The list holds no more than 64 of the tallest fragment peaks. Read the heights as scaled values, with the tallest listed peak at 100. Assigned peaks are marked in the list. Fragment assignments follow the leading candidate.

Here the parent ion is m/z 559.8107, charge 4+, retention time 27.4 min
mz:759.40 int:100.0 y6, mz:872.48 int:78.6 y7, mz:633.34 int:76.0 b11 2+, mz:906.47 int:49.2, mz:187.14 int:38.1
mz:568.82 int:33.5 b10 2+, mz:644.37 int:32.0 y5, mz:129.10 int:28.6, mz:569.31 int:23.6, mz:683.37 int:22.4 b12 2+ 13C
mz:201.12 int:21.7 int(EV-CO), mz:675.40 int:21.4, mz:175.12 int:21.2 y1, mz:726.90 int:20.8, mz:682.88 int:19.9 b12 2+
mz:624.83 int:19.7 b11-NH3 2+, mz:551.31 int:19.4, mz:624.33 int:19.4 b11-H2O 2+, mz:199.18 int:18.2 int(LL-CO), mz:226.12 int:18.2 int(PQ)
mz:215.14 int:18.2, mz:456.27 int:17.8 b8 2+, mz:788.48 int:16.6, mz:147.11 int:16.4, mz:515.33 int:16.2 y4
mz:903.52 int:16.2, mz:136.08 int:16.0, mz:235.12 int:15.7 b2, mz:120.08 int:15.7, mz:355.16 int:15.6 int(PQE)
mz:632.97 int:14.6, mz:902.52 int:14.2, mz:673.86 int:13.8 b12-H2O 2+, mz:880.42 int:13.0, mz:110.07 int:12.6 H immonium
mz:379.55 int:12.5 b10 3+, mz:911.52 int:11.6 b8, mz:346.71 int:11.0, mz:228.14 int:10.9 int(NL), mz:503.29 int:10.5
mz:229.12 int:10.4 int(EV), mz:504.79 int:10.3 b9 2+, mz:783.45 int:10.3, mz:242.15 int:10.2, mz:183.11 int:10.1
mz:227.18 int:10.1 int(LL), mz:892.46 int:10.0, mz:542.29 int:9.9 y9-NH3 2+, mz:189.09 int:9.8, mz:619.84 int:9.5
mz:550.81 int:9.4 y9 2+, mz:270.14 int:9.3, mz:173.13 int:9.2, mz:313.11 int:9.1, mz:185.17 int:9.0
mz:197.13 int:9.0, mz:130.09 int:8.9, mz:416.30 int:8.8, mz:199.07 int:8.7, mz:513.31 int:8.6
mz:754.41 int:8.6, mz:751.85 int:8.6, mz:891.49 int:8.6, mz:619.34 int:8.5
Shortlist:
#1 HPIKHQGLPQEVLN(+0.98)ENLLR: 99%
PTMs: deamidation on N14; Elemental formula: C99H162N30O29; Theoretical neutral mass: 2235.2124 Da; Mass error: +0.6 ppm; Share of listed intensity explained: 55%; Bonds covered: 10 of 18; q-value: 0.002; Protein match: Alpha-S1-casein (CSN1S1, P02662); Taxon: Bos taurus; Stretches of unproven order: H1-P2, I3-L8, N16-L18

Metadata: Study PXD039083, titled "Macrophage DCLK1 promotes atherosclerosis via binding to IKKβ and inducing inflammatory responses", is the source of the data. The specimen is from Homo sapiens. Experimental condition: strain: HEK293T; material: cell lysate immunoprecipitate; genotype: Flag-DCLK1 overexpression; extract: co-immunoprecipitation. Digestion was done with trypsin. Data were collected with HCD fragmentation on Q Exactive Plus.